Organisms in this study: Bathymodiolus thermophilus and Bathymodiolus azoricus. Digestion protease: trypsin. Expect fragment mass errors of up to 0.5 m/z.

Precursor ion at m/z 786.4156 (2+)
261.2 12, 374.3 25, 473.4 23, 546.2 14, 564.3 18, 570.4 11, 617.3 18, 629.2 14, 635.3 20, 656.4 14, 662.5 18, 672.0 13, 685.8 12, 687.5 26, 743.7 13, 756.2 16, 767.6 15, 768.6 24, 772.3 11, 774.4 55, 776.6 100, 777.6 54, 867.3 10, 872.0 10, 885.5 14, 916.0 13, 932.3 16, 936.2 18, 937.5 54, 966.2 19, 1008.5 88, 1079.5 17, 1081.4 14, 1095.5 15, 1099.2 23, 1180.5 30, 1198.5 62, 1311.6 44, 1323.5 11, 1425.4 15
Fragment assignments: {"261.2": "y2 or b2", "374.3": "y3", "473.4": "y4", "546.2": "b5-H2O", "564.3": "b5", "617.3": "b6-H2O", "635.3": "b6", "656.4": "y12^2+", "687.5": "y6", "774.4": "y7", "867.3": "b8-H2O", "885.5": "b8", "937.5": "y8", "1008.5": "y9", "1079.5": "y10", "1081.4": "b10-H2O", "1180.5": "y11", "1198.5": "b11", "1311.6": "y12"}
Proposed peptides:
1. IFMTAAYSDVVLNK (highly likely)
Chemical formula: C72H114N16O21S; Calculated monoisotopic mass: 1570.8065 Da; Mass error: +6.4 ppm; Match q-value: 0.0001; Neutral mass: 1570.817 Da